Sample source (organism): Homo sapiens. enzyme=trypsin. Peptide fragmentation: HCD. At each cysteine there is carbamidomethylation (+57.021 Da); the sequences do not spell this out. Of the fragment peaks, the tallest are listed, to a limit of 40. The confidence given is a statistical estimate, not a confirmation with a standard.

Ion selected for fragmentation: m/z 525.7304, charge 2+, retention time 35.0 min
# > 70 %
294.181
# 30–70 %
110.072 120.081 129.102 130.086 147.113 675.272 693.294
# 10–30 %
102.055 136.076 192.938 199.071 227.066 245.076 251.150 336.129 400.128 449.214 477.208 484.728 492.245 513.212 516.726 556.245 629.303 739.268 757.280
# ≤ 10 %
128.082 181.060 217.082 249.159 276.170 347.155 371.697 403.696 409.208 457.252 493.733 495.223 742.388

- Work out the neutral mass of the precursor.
  1049.446 Da; that is (m/z − 1.00728) times 2.

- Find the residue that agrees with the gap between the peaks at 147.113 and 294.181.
  Observed difference: 147.068. Matching residue: phenylalanine (F). Residue mass: 147.068.

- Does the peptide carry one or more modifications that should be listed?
  Yes, report oxidation on M5.

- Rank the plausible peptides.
  EDLHM[Oxidation]DFK
ID confidence: confident

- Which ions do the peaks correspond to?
  - 102.055: a1
- 110.072: imm H
- 120.081: imm F
- 129.102: y1-H2O
- 130.086: y1-NH3
- 147.113: y1
- 217.082: a2
- 227.066: b2-H2O
- 245.076: b2
- 251.150: int LH
- 276.170: y2-H2O
- 294.181: y2
- 347.155: y5++
- 371.697: y6-CH4SO++
- 400.128: int HM[Oxidation]D
- 403.696: y6++
- 409.208: y3
- 477.208: b4-H2O
- 492.245: y4-CH4SO
- 493.733: p-CH4SO++
- 495.223: b4
- 513.212: int DLHM[Oxidation]
- 516.726: p-H2O++
- 556.245: y4
- 629.303: y5-CH4SO
- 739.268: b6-H2O
- 742.388: y6-CH4SO
- 757.280: b6